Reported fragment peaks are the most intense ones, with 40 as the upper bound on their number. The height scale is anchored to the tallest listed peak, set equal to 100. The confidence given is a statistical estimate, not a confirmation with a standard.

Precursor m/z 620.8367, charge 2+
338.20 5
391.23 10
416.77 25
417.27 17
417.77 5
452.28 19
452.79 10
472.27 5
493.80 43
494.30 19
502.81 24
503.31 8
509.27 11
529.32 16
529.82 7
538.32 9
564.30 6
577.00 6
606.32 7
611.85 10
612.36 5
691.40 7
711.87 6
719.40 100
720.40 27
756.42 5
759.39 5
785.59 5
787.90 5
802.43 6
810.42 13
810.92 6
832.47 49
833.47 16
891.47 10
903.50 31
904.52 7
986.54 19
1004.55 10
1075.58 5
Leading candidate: GHSLGGPLIATAF [firm, 99%]
Modifications: none
Calculated monoisotopic mass: 1239.6612 Da
Precursor error: -1.9 ppm
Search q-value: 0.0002
Source protein: RNA-binding protein Musashi homolog 1 (MSI1, O43347)
Residues: 345-357
Organism: Homo sapiens
Measured neutral mass: 1239.659 Da
Order taken from the database: G1-G5
Fragment annotation:
mz,ion
338.20,y3
391.23,y4-H2O
416.77,b9^2
452.28,b5
493.80,b11-H2O^2
502.81,b11^2
509.27,b6
538.32,b12^2
606.32,b7
611.85,precursor-H2O^2
691.40,a8
719.40,b8
720.40,b8+i
832.47,b9
833.47,b9+i
903.50,b10
904.52,b10+i
986.54,b11-H2O
1004.55,b11
1075.58,b12

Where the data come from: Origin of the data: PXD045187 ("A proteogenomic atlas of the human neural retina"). The sample material stems from Homo sapiens. Retina homogenised, reduced/alkylated, in-solution digestion with trypsin, chymotrypsin or LysC+AspN; Evosep One C18 (30 samples/day), timsTOF Pro 2, positive mode dda-PASEF. Conditions of this sample: material: neural retina; clinical group: healthy (no visual impairment). Digestion protease: chymotrypsin. Instrument | timsTOF Pro 2. MS2 resolution: low (0.5 m/z tolerance).